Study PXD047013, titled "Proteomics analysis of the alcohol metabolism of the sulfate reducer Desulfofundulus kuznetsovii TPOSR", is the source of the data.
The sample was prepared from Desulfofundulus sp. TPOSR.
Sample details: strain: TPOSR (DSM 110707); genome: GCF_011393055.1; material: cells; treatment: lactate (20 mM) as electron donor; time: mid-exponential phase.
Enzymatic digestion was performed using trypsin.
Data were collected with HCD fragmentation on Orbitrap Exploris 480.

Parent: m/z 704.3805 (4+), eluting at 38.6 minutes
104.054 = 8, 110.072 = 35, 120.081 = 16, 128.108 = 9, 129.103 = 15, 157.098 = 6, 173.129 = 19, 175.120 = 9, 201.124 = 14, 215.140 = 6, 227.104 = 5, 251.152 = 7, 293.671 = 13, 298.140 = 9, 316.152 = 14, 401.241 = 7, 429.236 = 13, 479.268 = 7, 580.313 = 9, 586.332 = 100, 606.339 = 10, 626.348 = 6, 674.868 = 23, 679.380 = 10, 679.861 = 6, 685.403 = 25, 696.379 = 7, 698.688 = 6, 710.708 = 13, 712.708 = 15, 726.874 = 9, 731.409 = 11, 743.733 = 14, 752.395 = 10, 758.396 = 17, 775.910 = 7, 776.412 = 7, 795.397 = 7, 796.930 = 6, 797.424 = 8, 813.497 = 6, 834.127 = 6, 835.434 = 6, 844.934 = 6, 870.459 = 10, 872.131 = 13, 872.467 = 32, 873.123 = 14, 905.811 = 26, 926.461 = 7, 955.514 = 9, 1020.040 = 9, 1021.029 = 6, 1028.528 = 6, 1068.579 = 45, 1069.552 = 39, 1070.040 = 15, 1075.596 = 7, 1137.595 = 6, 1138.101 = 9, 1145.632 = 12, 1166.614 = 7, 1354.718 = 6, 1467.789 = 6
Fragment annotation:
m/z 104.05: immonium M
m/z 110.07: immonium H
m/z 120.08: immonium F
m/z 173.13: a2
m/z 175.12: y1
m/z 201.12: b2
m/z 227.10: internal PE
m/z 251.15: internal IH
m/z 293.67: y5^2+
m/z 298.14: b3-H2O
m/z 316.15: b3
m/z 401.24: a4
m/z 429.24: b4
m/z 586.33: y5
m/z 606.34: y11^2+
m/z 674.87: y12^2+
m/z 679.38: b6
m/z 685.40: y6
m/z 710.71: b19^3+
m/z 712.71: y19^3+
m/z 731.41: y13^2+
m/z 743.73: b20^3+
m/z 758.40: y20^3+
m/z 796.93: y14^2+
m/z 813.50: y7
m/z 870.46: y15^2+
m/z 872.13: y23^3+
m/z 872.47: y23^3+ 13C
m/z 905.81: y24^3+
m/z 955.51: y17^2+
m/z 1020.04: y18^2+
Peptide: VTDLIHPEAVFMLHGFGHKVPVQSR
P(correct): 0.99
Also possible: none
Mods: none
Theoretical neutral mass: 2813.4799 Da
Precursor error: +4.6 ppm
Matched intensity: 61%
Bond coverage: 17 of 24
Observed mass: 2813.493 Da
Termini: one end was not made by the enzyme
Stretches of unproven order: A9-V10, G15-H18, P21-S24